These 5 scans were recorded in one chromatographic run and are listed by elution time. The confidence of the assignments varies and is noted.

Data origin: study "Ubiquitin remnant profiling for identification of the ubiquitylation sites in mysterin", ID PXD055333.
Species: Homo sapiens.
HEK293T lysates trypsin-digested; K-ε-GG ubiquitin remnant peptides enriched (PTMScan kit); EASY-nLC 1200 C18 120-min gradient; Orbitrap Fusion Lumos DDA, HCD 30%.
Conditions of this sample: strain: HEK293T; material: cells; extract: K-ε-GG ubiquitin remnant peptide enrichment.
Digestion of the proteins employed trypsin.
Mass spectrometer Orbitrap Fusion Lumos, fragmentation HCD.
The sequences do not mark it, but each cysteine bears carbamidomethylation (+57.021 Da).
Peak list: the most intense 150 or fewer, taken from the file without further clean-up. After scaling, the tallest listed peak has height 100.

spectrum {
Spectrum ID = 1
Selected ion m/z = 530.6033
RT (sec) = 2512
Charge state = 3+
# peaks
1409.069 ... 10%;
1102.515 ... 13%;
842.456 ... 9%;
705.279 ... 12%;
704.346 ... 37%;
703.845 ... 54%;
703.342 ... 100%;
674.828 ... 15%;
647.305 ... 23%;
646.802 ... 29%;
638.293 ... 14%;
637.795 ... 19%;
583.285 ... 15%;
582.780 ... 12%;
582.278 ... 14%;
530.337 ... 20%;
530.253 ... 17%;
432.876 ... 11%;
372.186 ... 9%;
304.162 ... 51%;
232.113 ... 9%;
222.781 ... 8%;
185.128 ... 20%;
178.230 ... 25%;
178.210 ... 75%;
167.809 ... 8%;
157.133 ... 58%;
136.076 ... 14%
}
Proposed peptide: ALLEK(gg)CKDVDER, probability 0.65 or ALLEKCK(gg)DVDER, probability 0.25
Positional isomers that this scan does not fully resolve.
Protein's organism: Homo sapiens; Neutral mass: 1588.788 Da
Fragment matches, taking the likeliest candidate: 703.342 [y10^2], 157.133 [a2], 703.845 [y10^2 13C], 304.162 [y2], 704.346 [y10^2 13C2], 646.802 [y9^2], 647.305 [y9^2 13C], 185.128 [b2], 637.795 [y9-H2O^2], 583.285 [y8^2 13C2], 638.293 [y9-H2O^2 13C], 582.278 [y8^2], 582.780 [y8^2 13C], 372.186 [y6-H2O^2]

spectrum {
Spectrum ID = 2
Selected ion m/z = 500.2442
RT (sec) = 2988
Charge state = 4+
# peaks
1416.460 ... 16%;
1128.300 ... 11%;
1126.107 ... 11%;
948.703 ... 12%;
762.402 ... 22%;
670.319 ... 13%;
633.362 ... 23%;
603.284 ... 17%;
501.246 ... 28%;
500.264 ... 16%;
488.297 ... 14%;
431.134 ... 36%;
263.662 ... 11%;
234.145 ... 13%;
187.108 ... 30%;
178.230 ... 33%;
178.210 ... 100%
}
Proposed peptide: QFK(gg)FQDDNVEGDKVSK, probability 0.90
Elemental formula: C86H132N24O31; Precursor mass error: -0.7 ppm; Protein's organism: Homo sapiens; Neutral mass: 1996.948 Da
Fragment matches: 633.362 [y6], 762.402 [y7], 603.284 [y11^2], 234.145 [y2]

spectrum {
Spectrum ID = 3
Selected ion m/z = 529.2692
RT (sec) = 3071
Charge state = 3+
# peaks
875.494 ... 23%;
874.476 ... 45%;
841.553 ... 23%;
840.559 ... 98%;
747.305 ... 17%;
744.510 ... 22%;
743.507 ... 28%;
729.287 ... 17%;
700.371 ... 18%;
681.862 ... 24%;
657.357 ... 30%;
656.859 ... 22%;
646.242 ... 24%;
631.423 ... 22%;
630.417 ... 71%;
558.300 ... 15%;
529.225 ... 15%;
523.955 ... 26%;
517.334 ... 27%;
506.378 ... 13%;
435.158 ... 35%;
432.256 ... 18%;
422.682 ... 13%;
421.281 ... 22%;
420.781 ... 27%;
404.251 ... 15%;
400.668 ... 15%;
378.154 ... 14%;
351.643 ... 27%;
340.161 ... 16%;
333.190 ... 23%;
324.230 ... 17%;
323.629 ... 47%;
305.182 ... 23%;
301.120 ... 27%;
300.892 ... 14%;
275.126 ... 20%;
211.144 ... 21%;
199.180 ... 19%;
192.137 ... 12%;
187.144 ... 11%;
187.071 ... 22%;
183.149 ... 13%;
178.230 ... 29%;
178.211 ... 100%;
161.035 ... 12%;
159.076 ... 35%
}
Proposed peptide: DASPNQVAEK(gg)VASR, probability 0.90
Elemental formula: C64H108N22O25; Precursor mass error: +0.1 ppm; Protein's organism: Homo sapiens; Neutral mass: 1584.786 Da
Fragment matches: 874.476 [y7], 159.076 [a2], 657.357 [y5-NH3], 333.190 [y3], 187.071 [b2], 656.859 [y11^2], 432.256 [y4], 700.371 [y12^2]

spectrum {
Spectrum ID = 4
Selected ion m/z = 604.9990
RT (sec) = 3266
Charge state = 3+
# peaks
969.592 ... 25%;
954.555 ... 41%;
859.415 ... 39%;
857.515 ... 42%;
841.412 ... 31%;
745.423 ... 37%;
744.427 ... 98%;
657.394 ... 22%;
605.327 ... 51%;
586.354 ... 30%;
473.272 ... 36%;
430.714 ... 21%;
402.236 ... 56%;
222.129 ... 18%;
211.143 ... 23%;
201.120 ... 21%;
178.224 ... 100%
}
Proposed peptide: K(gg)TVQSNSPISALAPTGK, probability 0.90
Elemental formula: C77H133N23O27; Precursor mass error: +0.6 ppm; Protein's organism: Homo sapiens; Neutral mass: 1811.975 Da
Fragment matches: 744.427 [y8], 402.236 [y4], 857.515 [y9], 954.555 [y10], 859.415 [b7], 473.272 [y5], 841.412 [b7-H2O], 586.354 [y6], 211.143 [int PI], 657.394 [y7]

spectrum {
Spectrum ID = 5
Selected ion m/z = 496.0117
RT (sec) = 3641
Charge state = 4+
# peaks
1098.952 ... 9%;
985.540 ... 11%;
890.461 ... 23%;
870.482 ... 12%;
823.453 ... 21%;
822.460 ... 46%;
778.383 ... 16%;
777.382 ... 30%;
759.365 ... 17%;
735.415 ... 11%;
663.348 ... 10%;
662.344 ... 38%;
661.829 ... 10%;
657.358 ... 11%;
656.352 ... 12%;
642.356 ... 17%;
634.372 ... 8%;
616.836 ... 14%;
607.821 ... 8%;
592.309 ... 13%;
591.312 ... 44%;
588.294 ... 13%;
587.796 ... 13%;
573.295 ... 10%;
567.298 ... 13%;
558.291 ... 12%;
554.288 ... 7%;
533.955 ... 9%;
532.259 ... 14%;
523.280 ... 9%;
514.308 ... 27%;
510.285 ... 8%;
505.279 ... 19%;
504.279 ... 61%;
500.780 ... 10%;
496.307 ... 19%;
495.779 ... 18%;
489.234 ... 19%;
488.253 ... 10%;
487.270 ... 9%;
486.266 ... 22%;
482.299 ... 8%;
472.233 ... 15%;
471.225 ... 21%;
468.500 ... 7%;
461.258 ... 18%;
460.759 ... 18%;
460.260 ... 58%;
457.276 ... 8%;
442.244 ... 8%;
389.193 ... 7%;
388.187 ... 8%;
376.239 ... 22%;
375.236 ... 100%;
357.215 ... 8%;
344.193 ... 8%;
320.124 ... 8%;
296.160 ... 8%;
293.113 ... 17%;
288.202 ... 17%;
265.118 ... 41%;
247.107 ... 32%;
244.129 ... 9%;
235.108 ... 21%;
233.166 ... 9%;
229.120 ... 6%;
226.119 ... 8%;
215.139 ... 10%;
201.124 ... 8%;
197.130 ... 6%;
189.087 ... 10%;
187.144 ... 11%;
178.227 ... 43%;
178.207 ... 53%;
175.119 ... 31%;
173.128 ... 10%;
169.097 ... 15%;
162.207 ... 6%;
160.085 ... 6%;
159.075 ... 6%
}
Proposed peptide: EYLTK(gg)VDKLDASESLR, probability 0.95
Elemental formula: C85H141N23O31; Precursor mass error: +0.7 ppm; Protein's organism: Homo sapiens; Neutral mass: 1980.018 Da
Fragment matches: 375.236 [y3], 504.279 [y4], 591.312 [y5], 265.118 [a2], 662.344 [y6], 175.119 [y1], 777.382 [y7], 890.461 [y8], 486.266 [y4-H2O], 376.239 [y3 13C], 505.279 [y4 13C], 489.234 [b4-H2O], 293.113 [b2], 288.202 [y2], 759.365 [y7-H2O], 778.383 [y7 13C], 616.836 [y11^2], 567.298 [y10^2], 558.291 [y10-H2O^2], 187.144 [int LT-CO], 573.295 [y5-H2O], 215.139 [int LT], 500.780 [y9-H2O^2], 663.348 [y6 13C], 173.128 [int SL-CO], 244.129 [y4-NH3^2], 487.270 [y4-H2O 13C], 344.193 [int TK(gg)], 457.276 [int LTK(gg)], 388.187 [b3-H2O], 357.215 [int DKL], 296.160 [y5^2], 201.124 [int SL], 607.821 [y11-H2O^2], 159.075 [int AS], 229.120 [int LD], 197.130 [int LT-H2O]